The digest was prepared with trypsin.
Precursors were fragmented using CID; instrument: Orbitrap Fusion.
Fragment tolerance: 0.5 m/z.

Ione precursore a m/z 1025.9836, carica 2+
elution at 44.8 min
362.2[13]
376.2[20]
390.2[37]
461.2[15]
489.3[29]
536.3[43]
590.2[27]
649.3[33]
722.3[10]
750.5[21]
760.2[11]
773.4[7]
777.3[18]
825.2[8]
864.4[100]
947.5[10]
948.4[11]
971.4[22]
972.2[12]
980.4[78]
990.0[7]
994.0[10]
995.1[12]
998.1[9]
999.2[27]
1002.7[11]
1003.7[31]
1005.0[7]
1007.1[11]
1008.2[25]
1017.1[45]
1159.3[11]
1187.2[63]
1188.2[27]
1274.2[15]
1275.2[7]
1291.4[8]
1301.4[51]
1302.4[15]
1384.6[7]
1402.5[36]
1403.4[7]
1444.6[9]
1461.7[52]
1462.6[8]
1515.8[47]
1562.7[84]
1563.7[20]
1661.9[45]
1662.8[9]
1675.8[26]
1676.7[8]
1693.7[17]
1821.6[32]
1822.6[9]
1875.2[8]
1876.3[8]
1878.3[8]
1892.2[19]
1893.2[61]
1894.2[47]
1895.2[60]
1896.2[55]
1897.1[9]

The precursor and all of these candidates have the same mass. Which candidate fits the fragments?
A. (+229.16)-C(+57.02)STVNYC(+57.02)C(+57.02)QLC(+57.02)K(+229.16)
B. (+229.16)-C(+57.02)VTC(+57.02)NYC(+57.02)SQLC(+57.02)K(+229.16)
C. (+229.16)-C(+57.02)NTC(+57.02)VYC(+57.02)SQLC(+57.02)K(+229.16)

B

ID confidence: 99%
Annotation: 362.2 [a1], 376.2 [y1], 390.2 [b1], 461.2 [a2], 489.3 [b2], 536.3 [y2], 590.2 [b3], 649.3 [y3], 722.3 [a4], 750.5 [b4], 760.2 [y4-NH3], 777.3 [y4], 864.4 [b5 or y5], 1017.1 [precursor-H2O 2+], 1187.2 [b7 or y7], 1301.4 [y8], 1302.4 [y8 iso1], 1384.6 [b9-H2O], 1402.5 [b9], 1403.4 [b9 iso1], 1444.6 [y9-NH3], 1461.7 [y9], 1462.6 [y9 iso1], 1515.8 [b10], 1562.7 [y10], 1563.7 [y10 iso1], 1661.9 [y11], 1662.8 [y11 iso1], 1675.8 [b11], 1676.7 [b11 iso1]